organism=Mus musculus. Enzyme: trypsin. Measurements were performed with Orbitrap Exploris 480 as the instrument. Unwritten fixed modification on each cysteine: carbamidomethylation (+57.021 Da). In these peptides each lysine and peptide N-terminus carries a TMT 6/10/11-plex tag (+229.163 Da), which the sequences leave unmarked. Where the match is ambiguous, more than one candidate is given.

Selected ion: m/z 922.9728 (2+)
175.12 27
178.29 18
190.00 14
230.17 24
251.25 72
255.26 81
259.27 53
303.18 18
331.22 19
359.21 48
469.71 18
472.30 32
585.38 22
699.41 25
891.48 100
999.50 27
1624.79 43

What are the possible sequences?
EILNM(ox)PNLNEEQR, 0.98

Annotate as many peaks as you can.
175.12 y1, 230.17 whole tag, 303.18 y2, 331.22 a1, 359.21 b1, 472.30 b2, 585.38 b3, 699.41 b4, 999.50 y8

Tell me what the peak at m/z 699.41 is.
The ion observed at m/z 699.41 is b4. It represents the first 4 residues (EILN), charge 1+.

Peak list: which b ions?
b1, b2, b3 and b4.

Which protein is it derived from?
Immunoglobulin G-binding protein A (spa, P38507, Staphylococcus aureus), residues 110 to 122.

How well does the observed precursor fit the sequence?
m/z calculated: 922.9723. Resulting error: +0.5 ppm.